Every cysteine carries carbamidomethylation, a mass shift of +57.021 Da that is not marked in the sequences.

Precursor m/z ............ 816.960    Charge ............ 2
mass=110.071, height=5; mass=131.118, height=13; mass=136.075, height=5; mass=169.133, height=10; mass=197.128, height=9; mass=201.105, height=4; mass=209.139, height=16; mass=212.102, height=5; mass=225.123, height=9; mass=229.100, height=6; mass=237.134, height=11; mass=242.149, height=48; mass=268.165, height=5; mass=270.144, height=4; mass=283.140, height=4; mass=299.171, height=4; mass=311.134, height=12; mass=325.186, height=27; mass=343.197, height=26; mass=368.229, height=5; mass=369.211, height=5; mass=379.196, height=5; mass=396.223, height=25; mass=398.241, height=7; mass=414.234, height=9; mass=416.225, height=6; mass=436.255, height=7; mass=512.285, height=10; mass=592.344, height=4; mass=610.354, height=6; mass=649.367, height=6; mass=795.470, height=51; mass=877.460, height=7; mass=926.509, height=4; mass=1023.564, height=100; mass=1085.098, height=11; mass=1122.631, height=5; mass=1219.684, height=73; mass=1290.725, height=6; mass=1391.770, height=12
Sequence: LQTAPVPMPD(-h2o)LKNVK
Confidence in the match: 75%
Also possible: something else - 25%
Measured neutral mass: 1631.905 Da
Peak identities:
mass=110.071, height=5 none; mass=131.118, height=13 none; mass=136.075, height=5 none; mass=169.133, height=10 int. PV-CO; mass=197.128, height=9 int. PV; mass=201.105, height=4 int. PM-CO; mass=209.139, height=16 none; mass=212.102, height=5 none; mass=225.123, height=9 b2-NH3+; mass=229.100, height=6 int. PM; mass=237.134, height=11 none; mass=242.149, height=48 b2+; mass=268.165, height=5 int. APV; mass=270.144, height=4 int. TAP; mass=283.140, height=4 none; mass=299.171, height=4 none; mass=311.134, height=12 none; mass=325.186, height=27 b3-H2O+; mass=343.197, height=26 b3+; mass=368.229, height=5 none; mass=369.211, height=5 int. TAPV; mass=379.196, height=5 none; mass=396.223, height=25 b4-H2O+; mass=398.241, height=7 y7++; mass=414.234, height=9 b4+; mass=416.225, height=6 none; mass=436.255, height=7 int. PD(-h2o)LK; mass=512.285, height=10 y9++; mass=592.344, height=4 b6-H2O+; mass=610.354, height=6 b6+; mass=649.367, height=6 int. PD(-h2o)LKNV; mass=795.470, height=51 y7+; mass=877.460, height=7 none; mass=926.509, height=4 y8+; mass=1023.564, height=100 y9+; mass=1085.098, height=11 none; mass=1122.631, height=5 y10+; mass=1219.684, height=73 y11+; mass=1290.725, height=6 y12+; mass=1391.770, height=12 y13+

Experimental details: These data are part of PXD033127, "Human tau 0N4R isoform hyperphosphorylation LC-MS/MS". The sample was taken from Homo sapiens. Recorded for this sample: material: recombinant tau 0N4R protein; genotype: wild type tau; treatment: PKA then SAPK4 phosphorylation. Protease used: trypsin. What were the spectra measured on? Q Exactive.